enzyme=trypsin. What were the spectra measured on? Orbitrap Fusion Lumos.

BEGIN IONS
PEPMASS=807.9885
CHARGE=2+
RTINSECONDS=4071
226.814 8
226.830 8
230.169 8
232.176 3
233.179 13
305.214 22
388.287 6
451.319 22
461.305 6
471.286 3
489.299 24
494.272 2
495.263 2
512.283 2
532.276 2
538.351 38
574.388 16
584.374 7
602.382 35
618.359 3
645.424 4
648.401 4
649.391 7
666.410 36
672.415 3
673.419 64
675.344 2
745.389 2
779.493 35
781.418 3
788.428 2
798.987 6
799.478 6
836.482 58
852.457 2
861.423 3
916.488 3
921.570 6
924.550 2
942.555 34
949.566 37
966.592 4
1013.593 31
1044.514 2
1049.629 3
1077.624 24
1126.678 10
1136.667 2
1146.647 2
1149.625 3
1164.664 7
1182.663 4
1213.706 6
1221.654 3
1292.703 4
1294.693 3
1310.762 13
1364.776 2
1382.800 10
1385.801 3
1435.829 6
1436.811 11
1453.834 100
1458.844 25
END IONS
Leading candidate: (+304.21)-PSLAYLQSK(+304.21)
Confidence: moderate
Competing matches: (+304.21)-PSIAYLQSK(+304.21) (very weak)
I/L variants: identical fragment masses.
Identified fragments, assuming the first: 305.214 cleaved tag; 451.319 y(1); 461.305 a(2); 471.286 b(2)-H2O; 489.299 b(2); 538.351 y(2); 574.388 a(3); 584.374 b(3)-H2O; 602.382 b(3); 645.424 a(4); 648.401 y(3)-H2O; 666.410 y(3); 673.419 b(4); 779.493 y(4); 798.987 precursor-H2O++; 799.478 precursor-NH3++; 836.482 b(5); 921.570 a(6); 924.550 y(5)-H2O; 942.555 y(5); 949.566 b(6); 1013.593 y(6); 1049.629 a(7); 1077.624 b(7); 1126.678 y(7); 1136.667 a(8); 1146.647 b(8)-H2O; 1164.664 b(8); 1213.706 y(8)